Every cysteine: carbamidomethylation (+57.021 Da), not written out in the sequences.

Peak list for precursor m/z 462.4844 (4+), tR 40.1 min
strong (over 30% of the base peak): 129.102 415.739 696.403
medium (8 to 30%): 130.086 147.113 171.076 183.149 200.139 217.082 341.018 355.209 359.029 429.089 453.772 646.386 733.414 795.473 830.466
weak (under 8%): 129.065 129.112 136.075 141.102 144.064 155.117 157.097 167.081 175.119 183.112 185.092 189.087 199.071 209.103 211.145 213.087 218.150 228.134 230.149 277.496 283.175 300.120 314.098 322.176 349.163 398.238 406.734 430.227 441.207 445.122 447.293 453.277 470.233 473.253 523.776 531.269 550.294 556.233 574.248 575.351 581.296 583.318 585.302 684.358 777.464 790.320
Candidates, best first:
- NLKDNTDTDPSAQATKK (prob. 99%)
Modifications: none
Formula: C75H127N23O31
Theoretical neutral mass: 1845.9068 Da
Error: +0.9 ppm
Explained intensity: 53%
Bonds covered: 11 of 16
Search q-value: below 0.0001
Observed mass: 1845.908 Da
Order not shown by the fragments: N1-L2, K3-N5, A14-K16
Peak annotations:
- 129.102: y1-H2O
- 415.739: y8++
- 200.139: a2
- 830.466: y8
- 147.113: y1
- 733.414: y7
- 130.086: y1-NH3
- 646.386: y6
- 575.351: y5
- 447.293: y4
- 406.734: y8-H2O++
- 228.134: b2
- 473.253: y9++
- 277.496: y8+++
- 523.776: y10++
- 300.120: int. DPS
- 581.296: y11++
- 585.302: b5

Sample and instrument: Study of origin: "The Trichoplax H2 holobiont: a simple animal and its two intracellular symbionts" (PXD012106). Sample source (organism): Trichoplax sp. H2. Experimental condition: material: whole animals. The peptides come from proteins digested with trypsin. Measured on Q Exactive (HCD).